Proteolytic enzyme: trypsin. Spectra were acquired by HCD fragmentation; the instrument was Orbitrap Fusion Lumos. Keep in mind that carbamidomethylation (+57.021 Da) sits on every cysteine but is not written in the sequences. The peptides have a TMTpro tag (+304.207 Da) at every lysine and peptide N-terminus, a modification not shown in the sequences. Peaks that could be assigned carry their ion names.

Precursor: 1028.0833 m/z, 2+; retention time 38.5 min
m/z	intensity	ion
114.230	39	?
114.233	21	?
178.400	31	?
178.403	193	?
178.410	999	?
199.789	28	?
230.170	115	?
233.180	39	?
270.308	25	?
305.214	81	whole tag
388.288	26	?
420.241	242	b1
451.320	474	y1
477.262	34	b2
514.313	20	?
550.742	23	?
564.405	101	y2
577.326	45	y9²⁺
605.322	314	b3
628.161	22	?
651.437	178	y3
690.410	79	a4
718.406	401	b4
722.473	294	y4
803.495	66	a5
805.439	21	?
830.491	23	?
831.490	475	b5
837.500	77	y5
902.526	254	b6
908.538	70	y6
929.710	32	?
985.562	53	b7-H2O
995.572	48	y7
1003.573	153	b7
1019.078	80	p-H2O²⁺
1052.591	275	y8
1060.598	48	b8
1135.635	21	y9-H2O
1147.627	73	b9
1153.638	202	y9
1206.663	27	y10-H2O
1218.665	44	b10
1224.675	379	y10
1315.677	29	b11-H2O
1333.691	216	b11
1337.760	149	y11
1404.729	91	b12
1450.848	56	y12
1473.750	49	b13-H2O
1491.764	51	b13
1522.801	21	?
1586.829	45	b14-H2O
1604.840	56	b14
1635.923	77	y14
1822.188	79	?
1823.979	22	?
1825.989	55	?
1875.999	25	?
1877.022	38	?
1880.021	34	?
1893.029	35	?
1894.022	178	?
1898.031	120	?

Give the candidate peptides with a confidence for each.
1. DGQLIATGSADASIK: 99%

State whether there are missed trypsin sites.
None present.

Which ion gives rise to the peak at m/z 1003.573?
The annotation at m/z 1003.573 is b7, which stands for the first 7 residues (DGQLIAT), charge 1+.

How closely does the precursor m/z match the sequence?
The calculated m/z is 1028.0825, so the error is +0.8 ppm.